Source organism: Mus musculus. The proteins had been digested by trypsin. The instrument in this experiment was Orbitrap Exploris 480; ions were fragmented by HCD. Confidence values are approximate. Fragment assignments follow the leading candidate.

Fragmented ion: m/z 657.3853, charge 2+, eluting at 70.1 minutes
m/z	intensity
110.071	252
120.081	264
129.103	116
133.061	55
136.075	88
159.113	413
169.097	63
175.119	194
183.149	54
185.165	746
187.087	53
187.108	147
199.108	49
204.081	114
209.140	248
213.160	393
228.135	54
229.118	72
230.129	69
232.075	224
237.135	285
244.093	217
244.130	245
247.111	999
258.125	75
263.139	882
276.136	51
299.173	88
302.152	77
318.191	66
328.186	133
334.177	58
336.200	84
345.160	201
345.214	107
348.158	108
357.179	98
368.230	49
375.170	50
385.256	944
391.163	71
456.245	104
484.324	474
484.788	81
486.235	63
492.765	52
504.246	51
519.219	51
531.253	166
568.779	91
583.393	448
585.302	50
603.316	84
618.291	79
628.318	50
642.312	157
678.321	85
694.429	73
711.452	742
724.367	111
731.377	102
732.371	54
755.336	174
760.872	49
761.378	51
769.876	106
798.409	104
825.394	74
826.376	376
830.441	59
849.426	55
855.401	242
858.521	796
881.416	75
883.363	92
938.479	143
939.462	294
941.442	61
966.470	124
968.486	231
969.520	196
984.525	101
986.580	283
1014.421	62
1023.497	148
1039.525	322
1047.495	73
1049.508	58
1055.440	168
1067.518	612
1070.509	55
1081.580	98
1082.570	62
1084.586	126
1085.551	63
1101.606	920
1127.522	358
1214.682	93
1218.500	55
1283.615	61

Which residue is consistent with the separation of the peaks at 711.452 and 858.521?
The step is 147.069; phenylalanine (F) has residue mass 147.068 and matches it.

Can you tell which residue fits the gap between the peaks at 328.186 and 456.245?
The peaks are 128.059 apart, matching glutamine (Q) with residue mass 128.059.

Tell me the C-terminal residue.
Arginine (R)

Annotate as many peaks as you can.
y1 175.119, y3 385.256, y4 484.324, y5 583.393, y6 711.452, y7 858.521, y8 986.580, y9 1101.606, y10 1214.682, b2 213.160, b3 328.186, b4 456.245, b5 603.316, b6 731.377, b7 830.441, y3-NH3 368.230, y6-NH3 694.429, y9-NH3 1084.586, b5-H2O 585.302, a2 185.165, LDQ internal 357.179, DQF internal 391.163, LDQF internal 504.246, DQFQ internal 519.219, Imm-F 120.081

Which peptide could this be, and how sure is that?
* VLDQFQVVPLR: secure, 99%

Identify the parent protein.
VPS10 domain-containing receptor SorCS2 (Sorcs2, Q9EPR5), residues 955 to 965.